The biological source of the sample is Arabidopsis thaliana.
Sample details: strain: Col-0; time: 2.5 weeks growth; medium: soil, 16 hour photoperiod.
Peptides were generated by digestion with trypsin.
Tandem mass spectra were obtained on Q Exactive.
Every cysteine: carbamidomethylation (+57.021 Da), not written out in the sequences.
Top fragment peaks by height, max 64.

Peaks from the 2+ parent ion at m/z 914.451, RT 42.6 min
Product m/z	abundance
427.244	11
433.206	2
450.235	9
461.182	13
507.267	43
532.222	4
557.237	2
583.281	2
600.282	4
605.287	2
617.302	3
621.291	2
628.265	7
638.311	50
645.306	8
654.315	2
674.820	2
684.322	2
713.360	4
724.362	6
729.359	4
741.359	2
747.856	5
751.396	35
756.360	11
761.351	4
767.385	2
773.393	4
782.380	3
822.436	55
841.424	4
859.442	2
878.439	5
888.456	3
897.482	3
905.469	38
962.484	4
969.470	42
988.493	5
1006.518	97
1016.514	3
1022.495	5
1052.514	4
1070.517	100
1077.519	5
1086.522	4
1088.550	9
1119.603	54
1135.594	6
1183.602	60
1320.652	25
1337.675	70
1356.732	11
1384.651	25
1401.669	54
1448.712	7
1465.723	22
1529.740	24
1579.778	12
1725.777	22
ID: LANQW[Dioxidation]LTM[Oxidation]ALMGGFAR (0.90)
Mods: dioxidation on W5 and oxidation on M8
Molecular formula: C80H126N22O23S2
Calculated monoisotopic mass: 1826.8808 Da
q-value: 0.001
Stretches of unproven order: L1-N3, G12-R16
Explained peaks: y10 (1070.517) | y10-CH4SO (1006.518) | y12-CH4SO (1337.675) | y11 (1183.602) | y8 (822.436) | y11-CH4SO (1119.603) | y12 (1401.669) | y6 (638.311) | y5 (507.267) | y9 (969.470) | y9-CH4SO (905.469) | y7 (751.396) | y12-NH3 (1384.651) | y13 (1529.740) | internal-NQW[Dioxidation] (461.182) | y14-CH4SO (1579.778) | y13-H2O(2+) (756.360) | b5 (645.306) | b5-NH3 (628.265) | b9 (1077.519) | y10-H2O (1052.514) | internal-ANQW[Dioxidation] (532.222) | b7-H2O (841.424) | b6-NH3 (741.359) | y6-NH3 (621.291) | b7 (859.442)